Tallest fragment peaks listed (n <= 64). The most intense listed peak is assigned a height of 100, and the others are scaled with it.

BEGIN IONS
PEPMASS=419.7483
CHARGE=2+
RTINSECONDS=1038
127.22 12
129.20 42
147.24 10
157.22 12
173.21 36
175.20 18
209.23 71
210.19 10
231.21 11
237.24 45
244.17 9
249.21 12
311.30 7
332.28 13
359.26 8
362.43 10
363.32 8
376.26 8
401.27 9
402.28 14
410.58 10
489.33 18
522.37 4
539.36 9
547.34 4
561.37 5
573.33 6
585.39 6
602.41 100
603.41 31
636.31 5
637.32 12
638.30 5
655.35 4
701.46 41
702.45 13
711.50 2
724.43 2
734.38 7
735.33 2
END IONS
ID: HVLLSNR, probability 98%
Share of listed intensity explained: 60% | Backbone bonds with an ion: 5 of 6 | Precursor neutral mass: 837.482 Da | Residues the ladder does not order: S5-N6
Peak annotations: [(602.41, "y(5)"), (209.23, "a(2)"), (237.24, "b(2)"), (701.46, "y(6)"), (603.41, "y(5) iso1"), (175.20, "y(1)"), (489.33, "y(4)"), (332.28, "b(3)-H2O"), (702.45, "y(6) iso1"), (157.22, "y(1)-H2O"), (359.26, "y(3)-NH3"), (376.26, "y(3)"), (585.39, "y(5)-NH3"), (522.37, "a(5)")]

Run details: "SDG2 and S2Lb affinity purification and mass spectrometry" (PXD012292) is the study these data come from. Species of origin: Arabidopsis thaliana. Affinity purification-mass spectrometry was used to identify proteins interacting with the Arabidopsis histone H3K4 methyltransferase SDG2 and the COMPASS-like subunit S2Lb. Immunoprecipitates from myc-SDG2 and S2Lb-GFP expressing seedlings were compared with wild-type seedling controls across biological replicates. The sample: material: seedlings; time: 10 days old. Protein cleavage by trypsin. Analysis was carried out on Orbitrap Fusion. Fragment tolerance: 0.5 m/z.